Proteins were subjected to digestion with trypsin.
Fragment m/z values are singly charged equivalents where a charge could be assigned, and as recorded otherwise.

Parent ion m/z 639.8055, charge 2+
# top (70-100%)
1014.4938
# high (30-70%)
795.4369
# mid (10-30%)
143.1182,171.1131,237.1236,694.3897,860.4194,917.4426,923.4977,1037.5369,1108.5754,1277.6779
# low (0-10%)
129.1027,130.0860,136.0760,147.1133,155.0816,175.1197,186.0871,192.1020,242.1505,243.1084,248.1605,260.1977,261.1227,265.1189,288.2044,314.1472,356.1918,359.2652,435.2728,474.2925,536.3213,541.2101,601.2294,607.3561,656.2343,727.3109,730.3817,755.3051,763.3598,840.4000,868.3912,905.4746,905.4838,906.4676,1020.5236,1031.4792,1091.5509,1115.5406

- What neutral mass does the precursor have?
  Neutral mass: 1277.596 Da; formula: (m/z − 1.00728) × 2.

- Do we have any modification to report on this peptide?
  Affirmative: carbamidomethylation on C6.

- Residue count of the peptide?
  It contains 11 residues.

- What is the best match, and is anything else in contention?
  YTPGPC[+57.0215]EDVLK
Probability correct: 0.99

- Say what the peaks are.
  y1-H2O = 129.1027, y1-NH3 = 130.0860, immonium Y = 136.0760, y1 = 147.1133, int PG = 155.0816, a2 = 237.1236, y2 = 260.1977, b2 = 265.1189, y3 = 359.2652, y4 = 474.2925, int PGPC[+57.0215]E = 541.2101, int PC[+57.0215]EDV = 601.2294, int PGPC[+57.0215]ED = 656.2343, y6 = 763.3598, y7 = 860.4194, y8 = 917.4426, y9 = 1014.4938, y10 = 1115.5406

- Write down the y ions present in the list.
  y1, y2, y3, y4, y6, y7, y8, y9 and y10.